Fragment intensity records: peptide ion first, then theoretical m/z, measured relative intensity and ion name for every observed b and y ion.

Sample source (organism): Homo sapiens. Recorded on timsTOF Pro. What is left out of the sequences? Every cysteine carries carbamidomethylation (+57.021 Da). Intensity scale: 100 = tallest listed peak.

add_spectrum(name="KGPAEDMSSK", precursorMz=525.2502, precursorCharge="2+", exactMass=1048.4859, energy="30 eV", msms=[(283.176, 48, "b3"), (321.177, 41, "y3"), (452.217, 78, "y4"), (483.256, 37, "b5"), (567.244, 73, "y5"), (598.283, 37, "b6"), (696.287, 100, "y6"), (729.324, 60, "b7"), (767.324, 38, "y7"), (864.377, 30, "y8"), (903.388, 26, "b9"), (921.398, 42, "y9")])

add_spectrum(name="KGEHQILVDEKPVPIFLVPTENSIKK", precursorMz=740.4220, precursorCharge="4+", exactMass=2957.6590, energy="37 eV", msms=[(275.208, 9, "y2"), (290.646, 29, "b5^2+"), (315.166, 16, "b3"), (347.188, 22, "b6^2+"), (388.292, 11, "y3"), (403.730, 20, "b7^2+"), (452.225, 15, "b4"), (453.264, 35, "b8^2+"), (458.759, 31, "y8^2+"), (475.324, 14, "y4"), (508.293, 23, "y9^2+"), (510.777, 15, "b9^2+"), (580.284, 19, "b5"), (589.367, 15, "y5"), (639.346, 4, "b11^2+"), (687.872, 21, "b12^2+"), (693.368, 23, "b6"), (718.409, 22, "y6"), (737.407, 12, "b13^2+"), (806.452, 14, "b7"), (819.457, 4, "y7"), (842.475, 20, "b15^2+"), (905.520, 15, "b8"), (905.545, 15, "y16^2+"), (916.009, 54, "b16^2+"), (916.510, 100, "y8"), (972.551, 18, "b17^2+"), (1015.578, 7, "y9"), (1020.547, 7, "b9"), (1022.086, 18, "b18^2+"), (1027.580, 9, "y18^2+"), (1077.115, 7, "y19^2+"), (1128.662, 8, "y10"), (1277.685, 4, "b11")])

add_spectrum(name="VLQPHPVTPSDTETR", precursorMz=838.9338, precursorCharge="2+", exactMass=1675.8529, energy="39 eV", msms=[(506.257, 93, "y4"), (575.330, 43, "b5"), (621.284, 36, "y5"), (805.369, 89, "y7"), (906.416, 100, "y8"), (1102.537, 57, "y10")])

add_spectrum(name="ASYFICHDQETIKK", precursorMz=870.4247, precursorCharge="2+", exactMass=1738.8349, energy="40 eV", msms=[(275.208, 100, "y2"), (322.140, 41, "b3"), (388.292, 54, "y3"), (469.208, 41, "b4"), (489.340, 28, "y4"), (582.292, 46, "b5"), (618.382, 44, "y5"), (742.323, 40, "b6"), (746.441, 9, "y6"), (861.468, 44, "y7"), (879.382, 33, "b7"), (994.409, 17, "b8"), (998.527, 45, "y8"), (1158.557, 79, "y9"), (1251.510, 8, "b10"), (1271.641, 8, "y10"), (1465.642, 45, "b12")])

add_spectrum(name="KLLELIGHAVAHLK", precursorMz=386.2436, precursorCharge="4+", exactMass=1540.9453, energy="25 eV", msms=[(242.186, 30, "b2"), (260.197, 70, "y2"), (355.270, 15, "b3"), (388.232, 38, "y7^2+"), (397.256, 32, "y3"), (416.743, 100, "y8^2+"), (468.293, 27, "y4"), (473.285, 42, "y9^2+"), (484.313, 25, "b4"), (567.361, 13, "y5"), (638.398, 70, "y6"), (767.503, 49, "b7"), (832.479, 32, "y8")])

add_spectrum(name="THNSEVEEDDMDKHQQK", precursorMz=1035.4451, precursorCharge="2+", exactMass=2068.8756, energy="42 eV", msms=[(403.230, 45, "y3"), (540.289, 100, "y4"), (569.231, 61, "b5"), (668.300, 39, "b6"), (668.384, 73, "y5"), (783.411, 19, "y6"), (797.342, 75, "b7"), (914.451, 31, "y7"), (926.385, 64, "b8"), (1029.478, 33, "y8"), (1144.505, 55, "y9")])

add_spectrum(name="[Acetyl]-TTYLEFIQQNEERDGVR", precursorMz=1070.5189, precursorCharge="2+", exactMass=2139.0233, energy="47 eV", msms=[(331.209, 76, "y3"), (446.236, 68, "y4"), (521.261, 86, "b4"), (602.337, 15, "y5"), (650.303, 90, "b5"), (797.372, 63, "b6"), (1102.524, 100, "y9"), (1166.573, 38, "b9")])

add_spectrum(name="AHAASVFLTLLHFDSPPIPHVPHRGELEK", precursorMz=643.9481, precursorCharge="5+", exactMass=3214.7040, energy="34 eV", msms=[(209.103, 42, "b2"), (276.155, 55, "y2"), (280.140, 78, "b3"), (351.178, 19, "b4"), (389.239, 37, "y3"), (438.210, 23, "b5"), (483.262, 37, "y8^2+"), (532.796, 52, "y9^2+"), (537.278, 47, "b6"), (631.356, 49, "b12^2+"), (649.852, 53, "y11^2+"), (684.346, 32, "b7"), (704.890, 19, "b13^2+"), (754.920, 20, "y13^2+"), (762.404, 60, "b14^2+"), (797.430, 51, "b8"), (803.447, 19, "y14^2+"), (805.920, 100, "b15^2+"), (854.446, 10, "b16^2+"), (868.464, 17, "y7"), (898.478, 8, "b9"), (965.516, 59, "y8"), (1064.585, 17, "y9")])

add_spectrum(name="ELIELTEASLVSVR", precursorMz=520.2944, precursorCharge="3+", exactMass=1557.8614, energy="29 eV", msms=[(243.134, 27, "b2"), (460.288, 100, "y4"), (485.261, 5, "b4"), (573.372, 79, "y5"), (658.875, 37, "y12^2+"), (660.404, 9, "y6"), (715.417, 25, "y13^2+"), (731.441, 4, "y7")])

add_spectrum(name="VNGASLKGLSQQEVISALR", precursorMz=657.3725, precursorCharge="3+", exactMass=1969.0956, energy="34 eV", msms=[(288.203, 86, "y2"), (522.296, 44, "y9^2+"), (528.296, 41, "b11^2+"), (542.293, 24, "b6"), (559.356, 25, "y5"), (592.325, 49, "b12^2+"), (622.354, 59, "y11^2+"), (656.846, 100, "b13^2+"), (762.923, 50, "b15^2+"), (771.454, 35, "y14^2+"), (841.957, 59, "b17^2+"), (850.489, 41, "y16^2+"), (915.526, 46, "y8"), (936.021, 13, "y18^2+"), (1043.584, 18, "y9")])

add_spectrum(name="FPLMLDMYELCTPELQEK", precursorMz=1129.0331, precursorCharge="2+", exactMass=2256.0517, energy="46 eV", msms=[(276.155, 52, "y2"), (358.213, 91, "b3"), (404.214, 77, "y3"), (489.253, 15, "b4"), (517.298, 34, "y4"), (602.337, 98, "b5"), (717.364, 34, "b6"), (743.393, 100, "y6"), (844.441, 34, "y7"), (848.404, 55, "b7"), (1004.472, 37, "y8"), (1117.556, 34, "y9"), (1246.598, 32, "y10")])

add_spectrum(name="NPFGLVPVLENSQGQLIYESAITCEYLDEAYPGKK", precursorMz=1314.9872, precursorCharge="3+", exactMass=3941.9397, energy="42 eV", msms=[(359.171, 70, "b3"), (416.193, 32, "b4"), (429.282, 29, "y4"), (529.277, 19, "b5"), (592.345, 7, "y5"), (628.345, 100, "b6"), (792.425, 10, "y7"), (824.466, 47, "b8"), (843.906, 37, "y14^2+"), (922.940, 10, "y16^2+"), (937.551, 39, "b9"), (1338.647, 9, "y23^2+"), (1503.705, 55, "y26^2+"), (1560.248, 11, "y27^2+")])